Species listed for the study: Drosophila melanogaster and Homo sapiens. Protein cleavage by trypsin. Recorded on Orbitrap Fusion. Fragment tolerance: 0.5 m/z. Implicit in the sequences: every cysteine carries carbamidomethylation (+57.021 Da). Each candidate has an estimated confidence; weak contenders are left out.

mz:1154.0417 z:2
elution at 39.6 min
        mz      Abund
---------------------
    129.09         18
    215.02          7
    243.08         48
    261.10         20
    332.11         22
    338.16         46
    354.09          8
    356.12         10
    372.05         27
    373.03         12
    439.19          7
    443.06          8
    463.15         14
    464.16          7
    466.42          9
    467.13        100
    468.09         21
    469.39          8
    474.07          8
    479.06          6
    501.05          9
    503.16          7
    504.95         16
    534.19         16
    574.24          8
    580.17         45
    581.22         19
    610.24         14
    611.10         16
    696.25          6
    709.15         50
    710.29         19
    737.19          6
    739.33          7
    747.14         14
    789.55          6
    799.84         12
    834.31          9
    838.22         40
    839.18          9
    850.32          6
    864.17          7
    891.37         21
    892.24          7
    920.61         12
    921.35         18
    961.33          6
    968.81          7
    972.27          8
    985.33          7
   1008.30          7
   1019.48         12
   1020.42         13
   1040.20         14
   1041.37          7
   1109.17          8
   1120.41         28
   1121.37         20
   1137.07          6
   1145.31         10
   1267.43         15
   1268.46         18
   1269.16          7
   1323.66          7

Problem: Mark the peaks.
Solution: 129.09 -> y_1-H2O; 243.08 -> y_2-H2O; 261.10 -> y_2; 332.11 -> y_3; 338.16 -> b_3; 439.19 -> a_4; 463.15 -> y_4; 467.13 -> b_4; 468.09 -> b_4 M+1; 580.17 -> b_5; 581.22 -> b_5 M+1; 610.24 -> y_5; 709.15 -> b_6; 710.29 -> b_6 M+1; 747.14 -> y_6; 799.84 -> y_14++; 834.31 -> y_7; 838.22 -> b_7; 839.18 -> b_7 M+1; 864.17 -> y_15++; 891.37 -> y_8; 892.24 -> y_8 M+1; 985.33 -> y_17++; 1019.48 -> y_9; 1040.20 -> b_9; 1041.37 -> b_9 M+1; 1120.41 -> y_10; 1121.37 -> y_10 M+1; 1267.43 -> y_11

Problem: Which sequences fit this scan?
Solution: {"[Gln->pyro-Glu]-QLLELEEMAFTQGSHFMANK": "firm"}

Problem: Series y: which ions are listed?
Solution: y2, y3, y4, y5, y6, y7, y8, y9, y10, y11, y14, y15 and y17.